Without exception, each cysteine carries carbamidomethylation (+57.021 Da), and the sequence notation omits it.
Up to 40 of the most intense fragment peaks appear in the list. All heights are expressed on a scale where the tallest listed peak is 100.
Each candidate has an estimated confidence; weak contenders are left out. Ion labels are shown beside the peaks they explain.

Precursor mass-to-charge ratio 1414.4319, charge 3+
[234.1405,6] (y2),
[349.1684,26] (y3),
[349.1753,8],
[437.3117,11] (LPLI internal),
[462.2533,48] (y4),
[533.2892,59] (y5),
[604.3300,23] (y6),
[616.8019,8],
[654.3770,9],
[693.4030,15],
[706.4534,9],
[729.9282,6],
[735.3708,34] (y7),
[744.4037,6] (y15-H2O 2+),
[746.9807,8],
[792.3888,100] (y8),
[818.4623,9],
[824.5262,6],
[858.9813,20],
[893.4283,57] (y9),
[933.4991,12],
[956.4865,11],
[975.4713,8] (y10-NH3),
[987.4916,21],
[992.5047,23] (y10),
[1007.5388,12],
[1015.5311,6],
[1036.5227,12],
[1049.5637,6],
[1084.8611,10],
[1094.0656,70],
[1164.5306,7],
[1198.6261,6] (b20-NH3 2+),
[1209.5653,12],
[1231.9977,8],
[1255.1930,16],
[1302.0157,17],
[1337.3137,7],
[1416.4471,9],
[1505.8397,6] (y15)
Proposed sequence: EVKYFSFPGELLMRMLQMLVLPLIISSLVTGMAALDSK 90%
Elemental formula: C195H322N44O52S4; Explained intensity: 55%; Cleavages seen: 10 of 37; Protein: Excitatory amino acid transporter 1 (Slc1a3, P24942); Neutral mass: 4240.274 Da; Order taken from the database: E1-L23, I24-L28, S37-K38

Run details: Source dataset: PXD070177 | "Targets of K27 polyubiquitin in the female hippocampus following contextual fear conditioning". Sample source (organism): Rattus norvegicus. The study identifies proteins modified by K27-linked polyubiquitin in the dorsal hippocampus CA1 region of female rats after contextual fear conditioning, compared with naive animals. K27 polyubiquitinated proteins were immunoprecipitated and analysed by LC-MS/MS, with each sample run in duplicate. Experimental condition: strain: Sprague-Dawley; material: dorsal hippocampus CA1; extract: K27 polyubiquitin immunoprecipitation; sex: female. Digestion: trypsin. The data come from Bruker Daltonics timsTOF series.